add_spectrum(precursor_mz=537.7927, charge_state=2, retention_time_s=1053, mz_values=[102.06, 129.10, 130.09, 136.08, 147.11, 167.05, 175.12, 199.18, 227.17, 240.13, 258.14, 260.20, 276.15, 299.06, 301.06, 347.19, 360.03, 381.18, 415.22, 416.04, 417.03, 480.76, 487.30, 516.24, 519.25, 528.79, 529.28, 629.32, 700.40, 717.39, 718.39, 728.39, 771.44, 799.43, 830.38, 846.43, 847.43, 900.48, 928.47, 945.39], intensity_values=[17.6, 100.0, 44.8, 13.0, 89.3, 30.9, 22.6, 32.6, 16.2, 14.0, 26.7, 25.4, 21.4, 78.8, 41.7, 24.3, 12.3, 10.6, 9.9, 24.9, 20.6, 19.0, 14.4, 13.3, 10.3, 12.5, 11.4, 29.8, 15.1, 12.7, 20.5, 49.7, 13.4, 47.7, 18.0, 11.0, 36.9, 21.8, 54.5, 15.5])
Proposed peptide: TREELVAEK - 99%
Modified residues: none | Molecular formula: C45H79N13O17 | Monoisotopic mass: 1073.5717 Da | Mass error: -0.8 ppm | Matched intensity: 54% | Bonds covered: 5 of 8
Fragment ions:
mz,ion
147.11,y1
276.15,y2
347.19,y3
516.24,b4
629.32,b5
728.39,b6
799.43,b7
928.47,b8
129.10,y1-H2O
130.09,y1-NH3
258.14,y2-H2O
700.40,a6
771.44,a7
900.48,a8
528.79,precursor-H2O(2+)
529.28,precursor-NH3(2+)
102.06,E immonium

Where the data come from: The analysed material came from Marchantia polymorpha. The sample was digested using trypsin. Fragmentation was carried out by HCD, with Q Exactive Plus as the instrument.